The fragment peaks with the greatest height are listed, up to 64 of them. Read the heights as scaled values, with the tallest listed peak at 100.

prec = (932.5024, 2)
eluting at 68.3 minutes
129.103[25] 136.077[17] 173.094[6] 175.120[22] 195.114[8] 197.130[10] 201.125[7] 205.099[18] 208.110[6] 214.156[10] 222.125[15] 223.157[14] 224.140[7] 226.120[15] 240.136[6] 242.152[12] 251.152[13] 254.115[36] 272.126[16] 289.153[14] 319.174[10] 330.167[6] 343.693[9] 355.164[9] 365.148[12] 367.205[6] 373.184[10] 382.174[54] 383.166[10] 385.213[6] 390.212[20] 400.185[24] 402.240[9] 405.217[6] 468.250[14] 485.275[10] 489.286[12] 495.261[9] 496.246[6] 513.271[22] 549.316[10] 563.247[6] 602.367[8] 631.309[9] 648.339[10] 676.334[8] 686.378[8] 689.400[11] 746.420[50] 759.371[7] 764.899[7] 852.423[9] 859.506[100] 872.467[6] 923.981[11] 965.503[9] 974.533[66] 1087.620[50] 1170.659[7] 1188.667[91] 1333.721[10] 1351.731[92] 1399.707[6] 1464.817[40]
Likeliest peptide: (fo)-DKQLYTLDLGSLVAGSR
Confidence in the match: fairly high, 90%
Modifications: formylation on the N-terminus; Calculated mass: 1862.9738 Da; Error: +8.8 ppm; Intensity explained: 75%; Bond coverage: 14 of 16; Source protein: ATP-dependent Clp protease ATP-binding subunit ClpC1 (clpC1, A0R574); Residues: 244-260; Neutral mass: 1862.990 Da
Identified fragments: {"y9": 859.506, "y13": 1351.731, "y12": 1188.667, "y10": 974.533, "b3-H2O": 382.174, "y11": 1087.620, "y8": 746.420, "y14": 1464.817, "b2-H2O": 254.115, "b3": 400.185, "b4": 513.271, "y1": 175.120, "y4": 390.212, "immonium Y": 136.077, "b2": 272.126, "internal QL": 242.152, "y5": 489.286, "precursor-NH3 2+": 923.981, "y7": 689.400, "a4": 485.275, "y3": 319.174, "y4-NH3": 373.184, "internal QL-CO": 214.156, "y13-H2O": 1333.721, "a5": 648.339, "b4-H2O": 495.261, "y6": 602.367, "b5": 676.334, "y12-H2O": 1170.659, "b6-H2O": 759.371, "internal SL": 201.125, "b14-NH3 2+": 764.899, "internal TLD": 330.167, "internal QLY": 405.217, "b4-NH3": 496.246}

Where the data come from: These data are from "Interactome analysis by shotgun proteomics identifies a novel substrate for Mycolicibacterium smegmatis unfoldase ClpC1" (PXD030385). Organism: Mycolicibacterium smegmatis MC2 155. Recorded for this sample: strain: MC2155; treatment: anti-FLAG co-immunoprecipitation. The digest was prepared with trypsin. Spectra from Q Exactive.